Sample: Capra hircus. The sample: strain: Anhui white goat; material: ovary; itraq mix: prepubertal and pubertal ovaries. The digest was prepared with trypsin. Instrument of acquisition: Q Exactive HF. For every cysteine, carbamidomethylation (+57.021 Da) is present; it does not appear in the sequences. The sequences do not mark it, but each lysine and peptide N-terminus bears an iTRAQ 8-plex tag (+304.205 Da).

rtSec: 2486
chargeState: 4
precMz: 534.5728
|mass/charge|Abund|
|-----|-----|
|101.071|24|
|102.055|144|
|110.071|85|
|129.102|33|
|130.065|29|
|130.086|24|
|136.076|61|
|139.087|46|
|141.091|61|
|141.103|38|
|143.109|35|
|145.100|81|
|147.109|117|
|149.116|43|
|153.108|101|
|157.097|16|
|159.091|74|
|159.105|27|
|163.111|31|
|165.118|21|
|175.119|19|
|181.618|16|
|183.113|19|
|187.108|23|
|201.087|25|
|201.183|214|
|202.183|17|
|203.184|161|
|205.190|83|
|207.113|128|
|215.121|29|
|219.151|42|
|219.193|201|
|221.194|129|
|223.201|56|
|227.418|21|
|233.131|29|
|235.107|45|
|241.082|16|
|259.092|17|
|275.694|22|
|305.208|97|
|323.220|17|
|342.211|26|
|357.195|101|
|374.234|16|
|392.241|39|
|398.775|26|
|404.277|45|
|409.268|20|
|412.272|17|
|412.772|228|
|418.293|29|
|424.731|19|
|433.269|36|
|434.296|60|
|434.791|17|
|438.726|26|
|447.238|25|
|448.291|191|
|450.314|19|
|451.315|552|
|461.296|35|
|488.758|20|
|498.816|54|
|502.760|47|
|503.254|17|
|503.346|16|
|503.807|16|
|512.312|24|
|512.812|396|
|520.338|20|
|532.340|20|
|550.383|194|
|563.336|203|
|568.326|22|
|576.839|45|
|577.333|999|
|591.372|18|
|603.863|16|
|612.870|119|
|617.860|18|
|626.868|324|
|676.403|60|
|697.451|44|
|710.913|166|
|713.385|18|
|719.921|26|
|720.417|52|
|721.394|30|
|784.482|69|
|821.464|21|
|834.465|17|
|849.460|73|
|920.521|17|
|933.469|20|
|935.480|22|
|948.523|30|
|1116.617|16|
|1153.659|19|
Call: SKAEEVVSFVK (prob. 0.99)
Precursor error: -6.8 ppm
Intensity explained: 54%
Backbone bonds with an ion: 10 of 10
Residues the ladder does not order: none
Fragment annotation: 451.32 y1 +K | 550.38 y2 +V | 275.69 y2(2+) | 697.45 y3 +F | 784.48 y4 +S | 392.24 b1 +S | 412.77 b2(2+) +K | 448.29 b3(2+) +A | 512.81 b4(2+) +E | 1153.66 b5 +E | 577.33 b5(2+) | 626.87 b6(2+) +V | 676.40 b7(2+) +V | 719.92 b8(2+) +S | 433.27 y5-H2O(2+) | 503.81 b4-H2O(2+) | 568.33 b5-H2O(2+) | 617.86 b6-H2O(2+) | 710.91 b8-H2O(2+) | 834.47 b10-NH3(2+) | 187.11 internal-VS | 201.09 internal-AE | 207.11 internal-SF-CO | 235.11 internal-SF | 241.08 internal-EE-H2O | 259.09 internal-EE | 102.06 immonium E | 305.21 cleaved tag